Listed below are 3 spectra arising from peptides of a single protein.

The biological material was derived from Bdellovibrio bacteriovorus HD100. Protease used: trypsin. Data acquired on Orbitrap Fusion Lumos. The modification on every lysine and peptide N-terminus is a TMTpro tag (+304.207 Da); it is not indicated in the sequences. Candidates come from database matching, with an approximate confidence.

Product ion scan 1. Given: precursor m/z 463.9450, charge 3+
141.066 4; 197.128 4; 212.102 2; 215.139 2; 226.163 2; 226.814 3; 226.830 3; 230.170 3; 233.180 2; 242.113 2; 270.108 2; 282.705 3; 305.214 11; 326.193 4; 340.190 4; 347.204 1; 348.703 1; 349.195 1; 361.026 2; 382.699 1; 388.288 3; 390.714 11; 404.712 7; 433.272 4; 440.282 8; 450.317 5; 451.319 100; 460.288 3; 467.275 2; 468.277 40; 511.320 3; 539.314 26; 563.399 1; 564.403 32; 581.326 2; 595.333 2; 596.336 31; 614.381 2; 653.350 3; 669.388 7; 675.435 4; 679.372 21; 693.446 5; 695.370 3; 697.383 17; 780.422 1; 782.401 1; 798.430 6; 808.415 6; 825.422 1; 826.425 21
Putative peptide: YAGTELK
How sure: secure
Assignments:
141.066 4 <unknown>; 197.128 4 <unknown>; 212.102 2 <unknown>; 215.139 2 <unknown>; 226.163 2 <y1(2+)>; 226.814 3 <unknown>; 226.830 3 <unknown>; 230.170 3 <unknown>; 233.180 2 <unknown>; 242.113 2 <unknown>; 270.108 2 <unknown>; 282.705 3 <y2(2+)>; 305.214 11 <whole tag>; 326.193 4 <unknown>; 340.190 4 <unknown>; 347.204 1 <unknown>; 348.703 1 <unknown>; 349.195 1 <unknown>; 361.026 2 <unknown>; 382.699 1 <unknown>; 388.288 3 <unknown>; 390.714 11 <unknown>; 404.712 7 <unknown>; 433.272 4 <unknown>; 440.282 8 <a1>; 450.317 5 <unknown>; 451.319 100 <y1>; 460.288 3 <unknown>; 467.275 2 <unknown>; 468.277 40 <b1>; 511.320 3 <a2>; 539.314 26 <b2>; 563.399 1 <unknown>; 564.403 32 <y2>; 581.326 2 <unknown>; 595.333 2 <unknown>; 596.336 31 <b3>; 614.381 2 <unknown>; 653.350 3 <unknown>; 669.388 7 <a4>; 675.435 4 <y3-18>; 679.372 21 <b4-18>; 693.446 5 <y3>; 695.370 3 <unknown>; 697.383 17 <b4>; 780.422 1 <unknown>; 782.401 1 <unknown>; 798.430 6 <a5>; 808.415 6 <b5-18>; 825.422 1 <unknown>; 826.425 21 <b5>

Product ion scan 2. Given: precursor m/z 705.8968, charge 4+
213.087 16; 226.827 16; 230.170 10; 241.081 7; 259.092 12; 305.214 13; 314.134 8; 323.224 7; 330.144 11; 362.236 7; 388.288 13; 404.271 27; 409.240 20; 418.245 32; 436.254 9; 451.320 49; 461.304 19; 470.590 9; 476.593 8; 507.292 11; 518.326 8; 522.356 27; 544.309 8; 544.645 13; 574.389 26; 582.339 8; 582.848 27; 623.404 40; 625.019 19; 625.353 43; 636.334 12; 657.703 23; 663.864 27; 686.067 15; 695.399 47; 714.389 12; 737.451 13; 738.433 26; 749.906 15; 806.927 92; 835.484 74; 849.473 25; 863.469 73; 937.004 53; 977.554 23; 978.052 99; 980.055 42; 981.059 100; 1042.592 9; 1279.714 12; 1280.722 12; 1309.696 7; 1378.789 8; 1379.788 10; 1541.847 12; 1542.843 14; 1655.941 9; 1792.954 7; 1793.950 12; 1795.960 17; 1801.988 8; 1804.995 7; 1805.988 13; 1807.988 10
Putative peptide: MAEEEKTAGGLFIPDTAK
How sure: secure
Assignments:
213.087 16 <PD internal>; 226.827 16 <unknown>; 230.170 10 <unknown>; 241.081 7 <EE-18 internal>; 259.092 12 <EE internal>; 305.214 13 <whole tag>; 314.134 8 <PDT internal>; 323.224 7 <unknown>; 330.144 11 <unknown>; 362.236 7 <unknown>; 388.288 13 <unknown>; 404.271 27 <unknown>; 409.240 20 <y5-18(2+)>; 418.245 32 <y5(2+)>; 436.254 9 <b1>; 451.320 49 <y1>; 461.304 19 <unknown>; 470.590 9 <unknown>; 476.593 8 <unknown>; 507.292 11 <b2>; 518.326 8 <unknown>; 522.356 27 <y2>; 544.309 8 <unknown>; 544.645 13 <unknown>; 574.389 26 <unknown>; 582.339 8 <unknown>; 582.848 27 <unknown>; 623.404 40 <y3>; 625.019 19 <unknown>; 625.353 43 <unknown>; 636.334 12 <b3>; 657.703 23 <unknown>; 663.864 27 <b6(2+)>; 686.067 15 <y14(3+)>; 695.399 47 <unknown>; 714.389 12 <b7(2+)>; 737.451 13 <unknown>; 738.433 26 <y4>; 749.906 15 <b8(2+)>; 806.927 92 <b10(2+)>; 835.484 74 <y5>; 849.473 25 <unknown>; 863.469 73 <b11(2+)>; 937.004 53 <b12(2+)>; 977.554 23 <unknown>; 978.052 99 <unknown>; 980.055 42 <unknown>; 981.059 100 <unknown>; 1042.592 9 <unknown>; 1279.714 12 <unknown>; 1280.722 12 <unknown>; 1309.696 7 <b6-17>; 1378.789 8 <unknown>; 1379.788 10 <unknown>; 1541.847 12 <unknown>; 1542.843 14 <unknown>; 1655.941 9 <unknown>; 1792.954 7 <unknown>; 1793.950 12 <unknown>; 1795.960 17 <unknown>; 1801.988 8 <unknown>; 1804.995 7 <unknown>; 1805.988 13 <unknown>; 1807.988 10 <unknown>
Likely interfering peptide: GVIYVDEIDKISR, charge 3, m/z 705.75; its peaks: b2 461.304, b3 574.389, b4 737.451, y8 1279.714, y9 1378.789, y10 1541.847

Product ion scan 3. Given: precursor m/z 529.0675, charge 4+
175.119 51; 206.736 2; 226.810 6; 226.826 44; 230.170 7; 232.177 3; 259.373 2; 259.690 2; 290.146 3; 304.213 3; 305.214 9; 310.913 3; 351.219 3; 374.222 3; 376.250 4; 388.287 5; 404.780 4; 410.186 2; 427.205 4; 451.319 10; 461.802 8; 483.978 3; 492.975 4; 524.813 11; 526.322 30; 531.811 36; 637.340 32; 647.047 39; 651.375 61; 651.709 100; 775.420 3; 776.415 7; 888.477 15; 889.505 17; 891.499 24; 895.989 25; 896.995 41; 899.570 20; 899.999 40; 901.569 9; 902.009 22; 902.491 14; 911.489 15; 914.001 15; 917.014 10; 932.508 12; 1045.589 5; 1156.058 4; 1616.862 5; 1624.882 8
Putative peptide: AKNEIGVRPLHDR
How sure: secure
Assignments:
175.119 51 <y1>; 206.736 2 <unknown>; 226.810 6 <unknown>; 226.826 44 <unknown>; 230.170 7 <unknown>; 232.177 3 <unknown>; 259.373 2 <unknown>; 259.690 2 <unknown>; 290.146 3 <y2>; 304.213 3 <unknown>; 305.214 9 <whole tag>; 310.913 3 <unknown>; 351.219 3 <unknown>; 374.222 3 <unknown>; 376.250 4 <b1>; 388.287 5 <unknown>; 404.780 4 <b2(2+)>; 410.186 2 <unknown>; 427.205 4 <y3>; 451.319 10 <unknown>; 461.802 8 <b3(2+)>; 483.978 3 <unknown>; 492.975 4 <b8(3+)>; 524.813 11 <precursor-17(4+)>; 526.322 30 <b4(2+)>; 531.811 36 <y9(2+)>; 637.340 32 <y5>; 647.047 39 <b12(3+)>; 651.375 61 <unknown>; 651.709 100 <unknown>; 775.420 3 <unknown>; 776.415 7 <y6-17>; 888.477 15 <unknown>; 889.505 17 <unknown>; 891.499 24 <unknown>; 895.989 25 <unknown>; 896.995 41 <unknown>; 899.570 20 <unknown>; 899.999 40 <unknown>; 901.569 9 <unknown>; 902.009 22 <unknown>; 902.491 14 <unknown>; 911.489 15 <unknown>; 914.001 15 <unknown>; 917.014 10 <unknown>; 932.508 12 <y8-17>; 1045.589 5 <y9-17>; 1156.058 4 <unknown>; 1616.862 5 <unknown>; 1624.882 8 <unknown>

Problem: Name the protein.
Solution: Co-chaperonin GroES (groES, Q6MRI2).

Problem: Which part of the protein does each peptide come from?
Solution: AKNEIGVRPLHDR (2-14), MAEEEKTAGGLFIPDTAK (20-37), YAGTELK (75-81).

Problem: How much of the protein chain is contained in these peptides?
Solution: The coverage comes to 38 of 100 residues, or 38%.